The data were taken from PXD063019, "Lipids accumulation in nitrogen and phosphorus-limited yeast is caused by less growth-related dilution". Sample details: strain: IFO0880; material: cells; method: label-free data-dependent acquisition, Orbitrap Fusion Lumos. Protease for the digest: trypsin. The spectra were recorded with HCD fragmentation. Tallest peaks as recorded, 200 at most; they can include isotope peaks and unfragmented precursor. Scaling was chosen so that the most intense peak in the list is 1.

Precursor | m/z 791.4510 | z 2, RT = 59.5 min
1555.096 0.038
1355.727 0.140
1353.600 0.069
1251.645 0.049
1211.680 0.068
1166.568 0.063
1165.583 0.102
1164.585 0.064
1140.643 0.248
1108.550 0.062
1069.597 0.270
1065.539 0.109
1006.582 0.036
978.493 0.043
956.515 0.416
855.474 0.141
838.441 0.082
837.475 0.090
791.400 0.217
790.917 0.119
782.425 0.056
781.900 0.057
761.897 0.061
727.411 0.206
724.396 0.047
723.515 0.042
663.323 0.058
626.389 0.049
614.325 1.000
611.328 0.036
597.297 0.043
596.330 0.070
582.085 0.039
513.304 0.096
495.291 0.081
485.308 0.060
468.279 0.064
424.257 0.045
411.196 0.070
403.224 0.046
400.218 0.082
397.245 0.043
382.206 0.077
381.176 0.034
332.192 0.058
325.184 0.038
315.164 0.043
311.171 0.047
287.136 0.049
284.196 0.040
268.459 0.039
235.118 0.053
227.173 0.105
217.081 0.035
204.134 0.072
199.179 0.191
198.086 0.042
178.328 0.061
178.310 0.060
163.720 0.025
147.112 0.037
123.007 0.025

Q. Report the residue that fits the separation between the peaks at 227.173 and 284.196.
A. They sit 57.023 apart, and that matches glycine (G) (residue mass 57.021).

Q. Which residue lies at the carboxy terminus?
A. Lysine, K.

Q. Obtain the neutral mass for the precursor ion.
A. 1580.887 Da = 2 × (m/z − 1.00728).

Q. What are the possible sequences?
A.
#1 LLGSAALTQIPNAQGK | confident, 99%

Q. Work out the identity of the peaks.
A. 147.112 (y1), 199.179 (a2), 204.134 (y2), 227.173 (b2), 284.196 (b3), 287.136 (GSAA internal), 315.164 (y3-NH3), 325.184 (IPN internal), 332.192 (y3), 403.224 (y4), 411.196 (PNAQ internal), 424.257 (b5-H2O), 485.308 (a6), 495.291 (b6-H2O), 513.304 (b6), 597.297 (y6-NH3), 614.325 (y6), 626.389 (b7), 727.411 (y7), 837.475 (b9-H2O), 838.441 (y8-NH3), 855.474 (y8), 956.515 (y9), 1069.597 (y10), 1140.643 (y11), 1211.680 (y12), 1355.727 (y14)

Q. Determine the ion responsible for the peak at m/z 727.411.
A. The ion observed at m/z 727.411 is y7. It represents the last 7 residues (IPNAQGK), charge 1+.

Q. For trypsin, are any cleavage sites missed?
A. None present.

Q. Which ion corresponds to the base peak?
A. Ion y6 is the peak at m/z 614.325: the last 6 residues (PNAQGK), charge 1+.

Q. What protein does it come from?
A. BY PROTMAP: gi|342321546|gb|EGU13479.1| D-amino-acid oxidase [Rhodotorula glutinis ATCC 204091] (FGENESH: predicted gene_8.264, A0A0K3CHW6, Rhodotorula toruloides), residues 702 to 717 (other genes whose proteins hold it: 3).